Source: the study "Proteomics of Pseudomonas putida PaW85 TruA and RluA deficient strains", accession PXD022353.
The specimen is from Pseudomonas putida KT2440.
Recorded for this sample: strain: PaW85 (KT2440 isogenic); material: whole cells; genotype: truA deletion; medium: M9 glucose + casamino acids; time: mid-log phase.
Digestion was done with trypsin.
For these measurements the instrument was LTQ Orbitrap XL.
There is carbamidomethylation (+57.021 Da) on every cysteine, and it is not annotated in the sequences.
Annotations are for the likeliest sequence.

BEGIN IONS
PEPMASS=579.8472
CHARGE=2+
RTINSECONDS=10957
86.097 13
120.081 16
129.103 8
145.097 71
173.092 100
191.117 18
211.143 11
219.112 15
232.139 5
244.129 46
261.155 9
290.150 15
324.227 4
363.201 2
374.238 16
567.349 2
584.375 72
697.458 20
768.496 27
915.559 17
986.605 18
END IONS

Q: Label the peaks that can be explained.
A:
y2 261.155
y3 374.238
y5 584.375
y6 697.458
y7 768.496
y8 915.559
y9 986.605
b2 173.092
b3 244.129
y1-H2O 129.103
y5-NH3 567.349
a2 145.097
int(AF-CO) 191.117
int(LP) 211.143
int(AF) 219.112
int(AAF) 290.150
int(LPI) 324.227
L/I immonium 86.097
F immonium 120.081

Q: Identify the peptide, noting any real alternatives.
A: TAAFALPILNK
Confidence: 0.99

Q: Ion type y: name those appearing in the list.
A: y2, y3, y5, y6, y7, y8 and y9.

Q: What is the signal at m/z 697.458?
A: Peak at m/z 697.458, assigned y6: the last 6 residues (LPILNK), charge 1+.

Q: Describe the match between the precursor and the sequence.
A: With a calculated m/z of 579.8477, the error comes to -0.9 ppm.

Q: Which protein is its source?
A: ATP-dependent RNA helicase DeaD (deaD, Q88LR1), residues 57 to 67.